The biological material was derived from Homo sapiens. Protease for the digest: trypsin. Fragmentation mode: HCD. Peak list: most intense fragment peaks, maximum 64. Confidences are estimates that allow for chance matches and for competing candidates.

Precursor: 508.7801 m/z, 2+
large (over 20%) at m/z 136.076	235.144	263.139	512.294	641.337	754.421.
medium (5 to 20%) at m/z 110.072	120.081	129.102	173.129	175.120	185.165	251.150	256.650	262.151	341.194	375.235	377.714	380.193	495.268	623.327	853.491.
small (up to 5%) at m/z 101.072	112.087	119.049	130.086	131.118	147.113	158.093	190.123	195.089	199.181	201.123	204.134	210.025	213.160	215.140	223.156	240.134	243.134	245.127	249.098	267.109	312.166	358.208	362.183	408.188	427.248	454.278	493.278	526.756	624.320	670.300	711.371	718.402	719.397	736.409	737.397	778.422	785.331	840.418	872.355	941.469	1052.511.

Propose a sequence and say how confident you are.
- YVLEHLSR, probability 0.99

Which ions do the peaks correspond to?
| m/z | ion |
|---|---|
| 175.120 | y1 |
| 262.151 | y2 |
| 375.235 | y3 |
| 512.294 | y4 |
| 256.650 | y4(2+) |
| 641.337 | y5 |
| 754.421 | y6 |
| 377.714 | y6(2+) |
| 853.491 | y7 |
| 427.248 | y7(2+) |
| 263.139 | b2 |
| 158.093 | y1-NH3 |
| 495.268 | y4-NH3 |
| 623.327 | y5-H2O |
| 312.166 | y5-H2O(2+) |
| 736.409 | y6-H2O |
| 245.127 | b2-H2O |
| 624.320 | b5-H2O |
| 737.397 | b6-H2O |
| 235.144 | a2 |
| 173.129 | int LS-CO |
| 185.165 | int VL-CO |
| 201.123 | int LS |
| 213.160 | int VL |
| 215.140 | int LE-CO |
| 223.156 | int HL-CO |
| 243.134 | int LE |
| 249.098 | int EH-H2O |
| 251.150 | int HL |
| 267.109 | int EH |
| 362.183 | int LEH-H2O |
| 380.193 | int LEH |
| 493.278 | int LEHL |
| 110.072 | imm(H) |
| 112.087 | imm(R-NH3) |
| 136.076 | imm(Y) |